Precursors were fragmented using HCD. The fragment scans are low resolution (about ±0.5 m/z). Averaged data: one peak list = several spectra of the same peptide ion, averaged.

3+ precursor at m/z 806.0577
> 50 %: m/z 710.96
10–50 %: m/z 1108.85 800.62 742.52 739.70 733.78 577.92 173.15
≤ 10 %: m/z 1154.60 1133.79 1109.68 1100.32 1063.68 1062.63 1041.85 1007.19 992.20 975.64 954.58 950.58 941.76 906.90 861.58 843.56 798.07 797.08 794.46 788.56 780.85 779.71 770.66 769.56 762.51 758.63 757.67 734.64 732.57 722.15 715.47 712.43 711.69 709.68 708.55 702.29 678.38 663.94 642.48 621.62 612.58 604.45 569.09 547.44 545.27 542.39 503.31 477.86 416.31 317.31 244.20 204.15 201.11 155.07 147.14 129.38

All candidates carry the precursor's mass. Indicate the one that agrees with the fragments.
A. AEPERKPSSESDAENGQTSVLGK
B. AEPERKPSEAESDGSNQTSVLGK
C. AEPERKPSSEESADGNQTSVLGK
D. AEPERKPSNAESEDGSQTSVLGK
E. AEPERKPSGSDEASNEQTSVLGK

E

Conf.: 99%
Assigned peaks:
- y21^2, 1108.85
- y21^3, 739.70
- b11^2, 577.92
- a2, 173.15
- y21-H2O^3 or y21-NH3^3, 733.78
- y3, 317.31
- y2, 204.15
- y10, 1062.63
- b2, 201.11
- y9, 975.64
- y6, 604.45
- y5, 503.31
- b11, 1154.60
- y8, 861.58
- y11, 1133.79
- y7, 732.57
- y1, 147.14
- y10 iso1, 1063.68
- b12^2, 642.48
- y4, 416.31
- y7-NH3, 715.47